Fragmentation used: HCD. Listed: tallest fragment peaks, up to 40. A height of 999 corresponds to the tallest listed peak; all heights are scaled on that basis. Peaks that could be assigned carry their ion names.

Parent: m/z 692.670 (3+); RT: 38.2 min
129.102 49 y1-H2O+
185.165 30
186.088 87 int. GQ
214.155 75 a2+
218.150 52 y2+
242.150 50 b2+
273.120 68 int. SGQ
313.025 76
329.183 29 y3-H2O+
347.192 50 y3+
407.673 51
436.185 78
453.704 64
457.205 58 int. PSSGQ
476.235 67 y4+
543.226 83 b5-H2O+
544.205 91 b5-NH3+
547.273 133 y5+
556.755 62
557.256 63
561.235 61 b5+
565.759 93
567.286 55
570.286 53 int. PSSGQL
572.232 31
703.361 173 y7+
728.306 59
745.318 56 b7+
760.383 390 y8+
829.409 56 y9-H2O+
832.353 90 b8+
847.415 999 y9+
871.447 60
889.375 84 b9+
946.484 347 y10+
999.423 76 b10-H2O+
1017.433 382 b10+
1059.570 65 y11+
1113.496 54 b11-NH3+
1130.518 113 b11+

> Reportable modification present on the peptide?
Yes. The peptide carries the following: oxidation on M4.

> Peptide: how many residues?
It has 21 residues.

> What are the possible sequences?
QIGM[Oxidation]DPSSGQLVSGGVAEEAK, probability 99%

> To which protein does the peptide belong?
2-iminobutanoate/2-iminopropanoate deaminase (RIDA, P52758), residues 36 to 56.

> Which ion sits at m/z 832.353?
m/z 832.353 corresponds to b8+, i.e. the first 8 residues (QIGMDPSS), charge 1+.

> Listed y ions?
y2, y3, y4, y5, y7, y8, y9, y10 and y11.